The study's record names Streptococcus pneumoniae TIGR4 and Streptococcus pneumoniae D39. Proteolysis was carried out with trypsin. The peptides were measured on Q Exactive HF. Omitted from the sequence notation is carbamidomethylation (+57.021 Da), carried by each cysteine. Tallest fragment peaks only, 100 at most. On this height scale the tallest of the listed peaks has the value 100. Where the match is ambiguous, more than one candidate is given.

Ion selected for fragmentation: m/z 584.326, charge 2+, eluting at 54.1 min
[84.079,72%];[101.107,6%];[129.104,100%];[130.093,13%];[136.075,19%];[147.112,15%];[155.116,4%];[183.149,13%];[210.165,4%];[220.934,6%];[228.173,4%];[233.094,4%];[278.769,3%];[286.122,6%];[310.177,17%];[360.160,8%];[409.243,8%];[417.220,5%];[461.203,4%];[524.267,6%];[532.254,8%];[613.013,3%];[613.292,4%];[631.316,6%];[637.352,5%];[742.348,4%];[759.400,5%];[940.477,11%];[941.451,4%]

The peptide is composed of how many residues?
10 residues.

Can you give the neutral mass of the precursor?
1166.637 Da, from (m/z − 1.00728) × 2.

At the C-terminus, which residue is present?
Lysine, symbol K.

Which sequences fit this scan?
- KVATMIDVYK	high, 99%

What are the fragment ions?
y1 147.11 | y2 310.18 | y3 409.24 | y4 524.27 | y5 637.35 | y8 940.48 | b2 228.17 | b7 759.40 | a1 101.11 | TMID internal 461.20 | Imm-K-NH3 84.08 | Imm-Y 136.08

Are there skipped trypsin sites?
Yes, 1; the enzyme did not cut after K1.

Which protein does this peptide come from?
Endopeptidase O (pepO, A0A0H2ZQ35, Streptococcus pneumoniae), residues 343 to 352.

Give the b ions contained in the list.
b2 and b7.

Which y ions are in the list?
y1, y2, y3, y4, y5 and y8.